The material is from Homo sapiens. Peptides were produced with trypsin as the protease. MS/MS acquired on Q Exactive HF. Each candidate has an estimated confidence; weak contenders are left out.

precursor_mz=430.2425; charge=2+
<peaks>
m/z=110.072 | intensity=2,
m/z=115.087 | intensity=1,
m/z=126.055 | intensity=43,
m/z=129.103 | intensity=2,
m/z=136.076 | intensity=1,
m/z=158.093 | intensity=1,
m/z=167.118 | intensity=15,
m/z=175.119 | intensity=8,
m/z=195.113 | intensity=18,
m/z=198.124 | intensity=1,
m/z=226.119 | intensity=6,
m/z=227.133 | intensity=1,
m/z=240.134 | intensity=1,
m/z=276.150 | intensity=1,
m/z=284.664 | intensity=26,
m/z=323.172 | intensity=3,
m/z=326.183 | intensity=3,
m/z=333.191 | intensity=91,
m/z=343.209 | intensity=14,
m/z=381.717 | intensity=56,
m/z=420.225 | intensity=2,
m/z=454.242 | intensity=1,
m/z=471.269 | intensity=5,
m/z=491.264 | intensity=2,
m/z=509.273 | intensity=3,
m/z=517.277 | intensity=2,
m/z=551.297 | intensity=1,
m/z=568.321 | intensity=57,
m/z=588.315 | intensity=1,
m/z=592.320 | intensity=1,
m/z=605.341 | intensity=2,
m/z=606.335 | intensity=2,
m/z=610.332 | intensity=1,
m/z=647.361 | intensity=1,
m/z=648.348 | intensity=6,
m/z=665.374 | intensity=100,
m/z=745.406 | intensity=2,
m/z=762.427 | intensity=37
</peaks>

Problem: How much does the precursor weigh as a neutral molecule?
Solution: With 1.00728 as the proton mass, (m/z − 1.00728) × 2 = 858.470 Da.

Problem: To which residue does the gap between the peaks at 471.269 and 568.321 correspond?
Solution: The step is 97.052; proline (P) has residue mass 97.053 and matches it.

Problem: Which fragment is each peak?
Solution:
175.119  y1
343.209  y3
471.269  y4
568.321  y5
284.664  y5²⁺
665.374  y6
333.191  y6²⁺
762.427  y7
381.717  y7²⁺
195.113  b2
517.277  b5
158.093  y1-NH3
326.183  y3-NH3
454.242  y4-NH3
551.297  y5-NH3
276.150  y5-NH3²⁺
648.348  y6-NH3
745.406  y7-NH3
167.118  a2
198.124  internal PQ-CO
226.119  internal PQ
323.172  internal PPQ
420.225  internal PPPQ
491.264  internal PPQPA
588.315  internal PPPQPA

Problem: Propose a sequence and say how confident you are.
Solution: PPPPQPAR
Conf.: almost certain, 99%
Runners-up: none found

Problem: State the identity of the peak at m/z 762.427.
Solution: Peak at m/z 762.427, assigned y7: the last 7 residues (PPPQPAR), charge 1+.